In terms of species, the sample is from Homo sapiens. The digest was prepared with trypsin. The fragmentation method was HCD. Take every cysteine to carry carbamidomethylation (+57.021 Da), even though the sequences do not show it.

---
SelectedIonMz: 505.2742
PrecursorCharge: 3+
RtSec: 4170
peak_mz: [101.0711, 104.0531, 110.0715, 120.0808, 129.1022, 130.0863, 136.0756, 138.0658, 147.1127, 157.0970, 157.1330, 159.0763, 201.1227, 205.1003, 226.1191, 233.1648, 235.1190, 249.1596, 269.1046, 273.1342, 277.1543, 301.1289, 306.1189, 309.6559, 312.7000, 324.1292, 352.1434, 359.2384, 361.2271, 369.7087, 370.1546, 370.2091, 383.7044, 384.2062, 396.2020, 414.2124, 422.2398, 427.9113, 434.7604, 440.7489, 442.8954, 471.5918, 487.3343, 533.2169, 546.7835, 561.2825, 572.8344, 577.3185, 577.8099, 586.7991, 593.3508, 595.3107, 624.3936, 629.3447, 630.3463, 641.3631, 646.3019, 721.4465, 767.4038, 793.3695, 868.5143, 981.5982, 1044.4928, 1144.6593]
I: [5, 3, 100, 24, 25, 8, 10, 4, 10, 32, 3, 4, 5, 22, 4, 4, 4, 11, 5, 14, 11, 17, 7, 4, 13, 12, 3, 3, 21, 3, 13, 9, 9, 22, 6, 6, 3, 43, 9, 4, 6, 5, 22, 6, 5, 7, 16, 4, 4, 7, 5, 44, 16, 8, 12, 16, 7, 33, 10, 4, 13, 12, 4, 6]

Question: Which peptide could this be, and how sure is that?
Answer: TMHYIFPHARIK
Chance of being right: 99%

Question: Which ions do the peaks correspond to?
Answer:
mz,ion
110.07,immonium H
427.91,y10^3+
721.45,y6
129.10,y1-18
120.08,immonium F
487.33,y4
205.10,a2
361.23,y6^2+
301.13,HY internal
624.39,y5
641.36,y10^2+
572.83,y9^2+
273.13,HY-28 internal
370.15,b3
868.51,y7
312.70,y5^2+
981.60,y8
249.16,YI-28 internal
277.15,YI internal
147.11,y1
136.08,immonium Y
434.76,y7^2+
130.09,y1-17
646.30,b5
561.28,HYIF internal
533.22,b4
414.21,HYI internal
1144.66,y9
269.10,MH internal
471.59,y11^3+
793.37,b6
235.12,PH internal
104.05,immonium M
352.14,b3-18